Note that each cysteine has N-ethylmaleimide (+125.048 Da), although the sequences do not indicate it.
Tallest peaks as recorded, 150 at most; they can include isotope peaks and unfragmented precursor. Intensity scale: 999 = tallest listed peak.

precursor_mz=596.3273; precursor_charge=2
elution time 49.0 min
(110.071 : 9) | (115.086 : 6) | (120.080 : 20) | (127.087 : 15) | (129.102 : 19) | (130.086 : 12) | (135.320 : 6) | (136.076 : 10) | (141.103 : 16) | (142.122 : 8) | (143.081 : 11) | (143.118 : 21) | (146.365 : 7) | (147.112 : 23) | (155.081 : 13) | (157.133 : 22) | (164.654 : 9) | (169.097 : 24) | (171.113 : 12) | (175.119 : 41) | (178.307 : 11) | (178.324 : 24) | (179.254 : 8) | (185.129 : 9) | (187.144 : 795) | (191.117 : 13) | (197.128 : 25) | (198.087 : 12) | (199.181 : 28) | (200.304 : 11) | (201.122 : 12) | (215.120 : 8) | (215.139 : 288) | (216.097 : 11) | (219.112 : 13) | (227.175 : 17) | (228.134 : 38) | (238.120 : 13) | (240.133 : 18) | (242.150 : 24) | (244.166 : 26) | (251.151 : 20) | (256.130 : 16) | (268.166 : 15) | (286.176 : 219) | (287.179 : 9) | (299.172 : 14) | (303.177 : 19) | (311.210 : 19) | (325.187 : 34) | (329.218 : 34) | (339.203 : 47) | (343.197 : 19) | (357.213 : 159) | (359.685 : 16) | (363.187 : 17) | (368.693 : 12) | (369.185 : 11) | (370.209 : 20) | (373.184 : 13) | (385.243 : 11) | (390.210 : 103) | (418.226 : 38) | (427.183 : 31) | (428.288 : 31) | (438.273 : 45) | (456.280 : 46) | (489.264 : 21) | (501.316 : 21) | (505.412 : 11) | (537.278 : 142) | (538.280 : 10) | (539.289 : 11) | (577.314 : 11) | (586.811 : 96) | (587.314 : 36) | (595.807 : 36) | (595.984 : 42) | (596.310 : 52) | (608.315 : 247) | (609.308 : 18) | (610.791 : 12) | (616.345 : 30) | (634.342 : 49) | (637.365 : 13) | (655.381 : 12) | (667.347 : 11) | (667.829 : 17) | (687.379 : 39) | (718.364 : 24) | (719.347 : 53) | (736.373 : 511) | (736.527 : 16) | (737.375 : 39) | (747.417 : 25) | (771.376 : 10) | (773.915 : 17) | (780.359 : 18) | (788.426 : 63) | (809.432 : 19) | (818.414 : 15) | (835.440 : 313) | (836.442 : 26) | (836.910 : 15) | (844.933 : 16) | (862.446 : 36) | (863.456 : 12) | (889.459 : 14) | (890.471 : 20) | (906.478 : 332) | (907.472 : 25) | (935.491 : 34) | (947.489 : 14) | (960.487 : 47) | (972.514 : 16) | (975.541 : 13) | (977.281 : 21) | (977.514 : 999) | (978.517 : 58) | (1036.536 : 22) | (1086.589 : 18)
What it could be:
- TIAAVQAFSQR | firm
Elemental formula: C52H86N16O16
Share of listed intensity explained: 77%
Bonds covered: 9 of 10
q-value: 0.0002
Source protein: Nucleoporin nup189 (FGENESH: predicted gene_14.92, A0A0K3CTW7)
Taxon: Rhodotorula toruloides
Order not shown by the fragments: T1-I2
Fragment assignments: 115.086 = internal AA-CO; 120.080 = immonium F; 143.081 = internal AA; 143.118 = internal AV-CO; 157.133 = internal IA-CO; 171.113 = internal AV; 175.119 = y1+; 185.129 = internal IA; 187.144 = a2+; 191.117 = internal AF-CO; 197.128 = b2-H2O+; 215.139 = b2+; 219.112 = internal AF; 228.134 = internal VQ; 242.150 = internal AAV; 268.166 = b3-H2O+; 286.176 = b3+; 287.179 = b3+ isotope; 299.172 = internal AVQ; 303.177 = y2+; 329.218 = a4+; 339.203 = b4-H2O+; 357.213 = b4+; 359.685 = y6-H2O++; 368.693 = y6++; 370.209 = internal AAVQ; 373.184 = y3-NH3+; 390.210 = y3+; 418.226 = y7++; 428.288 = a5+; 438.273 = b5-H2O+; 456.280 = b5+; 489.264 = y9++; 537.278 = y4+; 538.280 = y4+ isotope; 608.315 = y5+; 637.365 = b7-H2O+; 655.381 = b7+; 718.364 = y6-H2O+; 719.347 = y6-NH3+; 736.373 = y6+; 737.375 = y6+ isotope; 818.414 = y7-NH3+; 835.440 = y7+; 836.442 = y7+ isotope; 889.459 = y8-NH3+; 906.478 = y8+; 960.487 = y9-NH3+; 977.514 = y9+; 978.517 = y9+ isotope
Probably co-isolated: QSIDLGTISEK, 2+, precursor 595.82. Ions: 147.112 = y1+; 216.097 = b2+; 363.187 = y3+; 634.342 = y6+; 862.446 = y8+; 975.541 = y9+

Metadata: Organisms in this study: Yarrowia lipolytica and Rhodotorula toruloides. The sample: strain: IFO0880; material: cells; method: label-free data-dependent acquisition, Orbitrap Fusion Lumos. Proteolysis was carried out with trypsin. Ion dissociation was performed by HCD.